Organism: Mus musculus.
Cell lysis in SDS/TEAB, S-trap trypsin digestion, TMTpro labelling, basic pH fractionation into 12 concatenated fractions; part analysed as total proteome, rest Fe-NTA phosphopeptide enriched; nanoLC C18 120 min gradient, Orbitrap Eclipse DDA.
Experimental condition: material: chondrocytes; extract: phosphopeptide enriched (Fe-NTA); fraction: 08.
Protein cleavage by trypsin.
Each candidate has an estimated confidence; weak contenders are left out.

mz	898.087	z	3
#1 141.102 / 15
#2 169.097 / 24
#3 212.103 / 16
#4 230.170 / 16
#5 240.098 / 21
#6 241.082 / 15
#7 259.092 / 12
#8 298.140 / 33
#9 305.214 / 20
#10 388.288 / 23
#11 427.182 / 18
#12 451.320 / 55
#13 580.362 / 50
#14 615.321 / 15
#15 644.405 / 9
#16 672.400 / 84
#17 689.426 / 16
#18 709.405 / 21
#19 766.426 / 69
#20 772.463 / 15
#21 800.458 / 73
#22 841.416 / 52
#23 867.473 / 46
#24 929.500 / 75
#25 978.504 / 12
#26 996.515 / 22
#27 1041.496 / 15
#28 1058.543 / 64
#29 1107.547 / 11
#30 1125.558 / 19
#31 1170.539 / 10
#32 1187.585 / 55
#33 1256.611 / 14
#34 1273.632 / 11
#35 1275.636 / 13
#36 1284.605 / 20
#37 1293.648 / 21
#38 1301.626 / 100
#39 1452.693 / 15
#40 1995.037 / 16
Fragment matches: y1 451.320 | y2 580.362 | y3 709.405 | y4 766.426 | y5 867.473 | y6 996.515 | y7 1125.558 | y9 1293.648 | y6-H2O 978.504 | y7-H2O 1107.547 | y9-H2O 1275.636 | b2-H3PO4 240.098 | b3-H3PO4 672.400 | b4-H3PO4 800.458 | b5-H3PO4 929.500 | b6-H3PO4 1058.543 | b7-H3PO4 1187.585 | b8-H3PO4 1301.626 | internal-PA-CO 141.102 | internal-PA 169.097 | internal-NP 212.103 | internal-EE-H2O 241.082 | internal-EE 259.092 | internal-PAE 298.140 | internal-PAEE 427.182 | internal-QK(+304.21)Q 689.426 | tag ion 305.214
Best hit: (+42.01)-S(+79.97)QK(+304.21)QEEENPAEETGEEK(+304.21)
Reliability: firm
Other possibilities: nothing close
Chemical formula: C96[13C]14H177N24[15N]4O47P; Theoretical neutral mass: 2691.2410 Da; Explained intensity: 81%; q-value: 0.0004; Protein's organism: Mus musculus